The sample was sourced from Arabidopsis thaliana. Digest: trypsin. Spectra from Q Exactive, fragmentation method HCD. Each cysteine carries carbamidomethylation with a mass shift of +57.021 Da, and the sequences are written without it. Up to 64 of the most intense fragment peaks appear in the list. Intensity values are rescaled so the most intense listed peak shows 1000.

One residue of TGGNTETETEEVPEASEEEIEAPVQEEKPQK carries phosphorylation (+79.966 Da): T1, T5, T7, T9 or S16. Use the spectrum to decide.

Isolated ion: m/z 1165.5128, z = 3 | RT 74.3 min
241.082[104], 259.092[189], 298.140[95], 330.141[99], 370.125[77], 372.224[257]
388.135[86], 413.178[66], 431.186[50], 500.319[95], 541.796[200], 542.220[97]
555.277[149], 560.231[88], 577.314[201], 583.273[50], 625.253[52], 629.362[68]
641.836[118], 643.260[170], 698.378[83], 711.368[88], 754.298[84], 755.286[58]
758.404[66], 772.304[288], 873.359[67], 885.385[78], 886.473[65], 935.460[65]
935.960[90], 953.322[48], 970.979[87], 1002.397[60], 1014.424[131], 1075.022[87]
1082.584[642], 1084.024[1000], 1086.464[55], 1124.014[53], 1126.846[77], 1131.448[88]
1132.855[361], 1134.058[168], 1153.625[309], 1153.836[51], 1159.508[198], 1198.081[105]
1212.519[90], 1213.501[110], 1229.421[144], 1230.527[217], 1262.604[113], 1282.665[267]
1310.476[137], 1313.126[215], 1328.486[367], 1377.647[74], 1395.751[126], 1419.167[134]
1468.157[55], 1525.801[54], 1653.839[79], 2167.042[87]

Modified at T7: TGGNTET(ph)ETEEVPEASEEEIEAPVQEEKPQK. Fits T7, not T5: b5 at 431.186, b6 at 560.231 and y25^2 at 1468.157. A fit to y23^2 at 1313.126 and y24^2 at 1377.647 is obtained with T7 and not with T9. Checked against b4 at 330.141, b6 at 560.231 and y25^2 at 1468.157: T7 fits, no fit for T1.

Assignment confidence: almost certain, 98%
Labelled peaks:
| m/z | ion |
|---|---|
| 241.082 | EE-18 internal |
| 259.092 | EE internal |
| 298.140 | PEA internal |
| 330.141 | b4 |
| 370.125 | EEE-18 internal |
| 372.224 | y3 |
| 388.135 | EEE internal |
| 413.178 | b5-18 |
| 431.186 | b5 |
| 500.319 | y4 |
| 541.796 | y9^2 |
| 542.220 | b6-18 |
| 560.231 | b6 |
| 577.314 | y10^2 |
| 583.273 | PVQEE internal |
| 629.362 | y5 |
| 641.836 | y11^2 |
| 643.260 | PEASEE internal |
| 698.378 | y12^2 |
| 711.368 | PVQEEK internal |
| 758.404 | y6 |
| 873.359 | b9-98 |
| 935.460 | y16^2 |
| 935.960 | y16^2 isotope |
| 953.322 | b9-18 |
| 970.979 | y17^2 |
| 1002.397 | b10-98 |
| 1075.022 | y19-18^2 |
| 1082.584 | y9 |
| 1084.024 | y19^2 |
| 1131.448 | b11-98 |
| 1132.855 | precursor-98^3 |
| 1153.625 | y10 |
| 1159.508 | precursor-18^3 |
| 1198.081 | y21^2 |
| 1229.421 | b11 |
| 1262.604 | y22^2 |
| 1282.665 | y11 |
| 1310.476 | b12-18 |
| 1313.126 | y23^2 |
| 1328.486 | b12 |
| 1377.647 | y24^2 |
| 1395.751 | y12 |
| 1419.167 | y25-98^2 |
| 1468.157 | y25^2 |
| 1653.839 | y14 |
| 2167.042 | y19 |